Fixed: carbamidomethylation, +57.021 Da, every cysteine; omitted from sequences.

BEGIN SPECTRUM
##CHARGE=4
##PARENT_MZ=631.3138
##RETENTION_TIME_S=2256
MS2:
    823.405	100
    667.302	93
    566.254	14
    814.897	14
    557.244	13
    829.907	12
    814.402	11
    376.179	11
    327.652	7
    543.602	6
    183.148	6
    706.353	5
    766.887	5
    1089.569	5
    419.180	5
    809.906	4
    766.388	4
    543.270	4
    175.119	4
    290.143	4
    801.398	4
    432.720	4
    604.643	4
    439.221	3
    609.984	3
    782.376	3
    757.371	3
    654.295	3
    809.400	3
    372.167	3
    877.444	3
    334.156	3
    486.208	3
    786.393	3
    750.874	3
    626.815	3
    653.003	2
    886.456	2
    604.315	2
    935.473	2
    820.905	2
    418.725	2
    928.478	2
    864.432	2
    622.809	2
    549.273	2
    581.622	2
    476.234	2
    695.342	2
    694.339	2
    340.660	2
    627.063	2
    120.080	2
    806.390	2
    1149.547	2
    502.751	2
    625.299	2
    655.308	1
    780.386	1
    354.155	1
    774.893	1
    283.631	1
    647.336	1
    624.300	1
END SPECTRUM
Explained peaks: immonium F 120.080; y1 175.119; y4++ 283.631; y2 290.143; b6++ 327.652; y5++ 334.156; b3-H2O 354.155; b3 372.167; b7++ 376.179; b8++ 432.720; y7++ 439.221; b9++ 476.234; b4 486.208; b10-H2O++ 502.751; b16+++ 549.273; b5 557.244; y4 566.254; b17+++ 581.622; precursor-H2O++++ 626.815; precursor-NH3++++ 627.063; b19+++ 653.003; b6 654.295; y5 667.302; y13++ 750.874; b15-H2O++ 757.371; b15++ 766.388; b15++ isotope 766.887; y6 780.386; y14++ 786.393; b16-H2O++ 814.402; b16-NH3++ 814.897; y15-H2O++ 820.905; b16++ 823.405; y15++ 829.907; b8 864.432; y7 877.444; y16++ 886.456; b18++ 928.478; y10 1149.547
Top candidate: SFHNAPPLSAITHGTNPITFEDR (confidence 99%)
PTMs: none; Formula: C112H168N32O35; Calculated mass: 2521.2350 Da; Mass error: -3.5 ppm; Measured neutral mass: 2521.226 Da; Order taken from the database: S1-H3, I11-H13, G14-T15, F20-E21

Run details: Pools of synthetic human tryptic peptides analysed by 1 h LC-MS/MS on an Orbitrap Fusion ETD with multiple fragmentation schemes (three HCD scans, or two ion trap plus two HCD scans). The sample: run type: standard. MS2 fragmentation method: HCD. Sample: chemically synthesised peptides.